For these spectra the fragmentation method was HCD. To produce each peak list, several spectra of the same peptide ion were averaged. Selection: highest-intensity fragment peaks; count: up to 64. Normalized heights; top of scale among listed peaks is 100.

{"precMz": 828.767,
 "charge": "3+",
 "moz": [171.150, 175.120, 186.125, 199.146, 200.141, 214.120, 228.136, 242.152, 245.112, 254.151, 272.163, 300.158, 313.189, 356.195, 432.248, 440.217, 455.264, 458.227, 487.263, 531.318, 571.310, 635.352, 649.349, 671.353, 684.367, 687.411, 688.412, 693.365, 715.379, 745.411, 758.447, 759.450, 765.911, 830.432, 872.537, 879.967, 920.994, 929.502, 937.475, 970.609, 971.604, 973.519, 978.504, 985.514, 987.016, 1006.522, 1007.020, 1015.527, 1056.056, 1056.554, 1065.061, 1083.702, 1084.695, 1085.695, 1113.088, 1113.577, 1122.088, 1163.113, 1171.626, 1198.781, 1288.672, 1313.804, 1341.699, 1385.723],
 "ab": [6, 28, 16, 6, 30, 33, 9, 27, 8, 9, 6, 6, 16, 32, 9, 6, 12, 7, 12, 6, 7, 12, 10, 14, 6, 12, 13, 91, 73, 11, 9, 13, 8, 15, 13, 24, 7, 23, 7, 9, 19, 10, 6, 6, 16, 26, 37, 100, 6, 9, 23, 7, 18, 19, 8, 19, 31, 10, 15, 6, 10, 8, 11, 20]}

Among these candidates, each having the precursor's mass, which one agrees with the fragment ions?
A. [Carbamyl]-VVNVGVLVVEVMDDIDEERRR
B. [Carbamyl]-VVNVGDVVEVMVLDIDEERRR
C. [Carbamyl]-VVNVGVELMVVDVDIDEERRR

Candidate B. b and y ion matches: 13 for A, 16 for B and 13 for C.

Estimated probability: 0.99
Fragment annotation: 175.120 y_1+; 745.411 y_5+; 973.519 y_7+; 487.263 y_7++; 765.911 y_12++; 830.432 y_13++; 879.967 y_14++; 929.502 y_15++; 987.016 y_16++; 1015.527 y_17++; 1065.061 y_18++; 1122.088 y_19++; 1171.626 y_20++; 242.152 b_2+; 356.195 b_3+; 455.264 b_4+; 920.994 y_15-NH3++; 978.504 y_16-NH3++; 1006.522 y_17-H2O++; 1007.020 y_17-NH3++; 1056.056 y_18-H2O++; 1056.554 y_18-NH3++; 1113.088 y_19-H2O++; 1113.577 y_19-NH3++; 1163.113 y_20-NH3++; 937.475 b_9-NH3+; 171.150 int(VV-CO); 186.125 int(VN-CO); 199.146 int(VV); 214.120 int(VN); 313.189 int(VNV)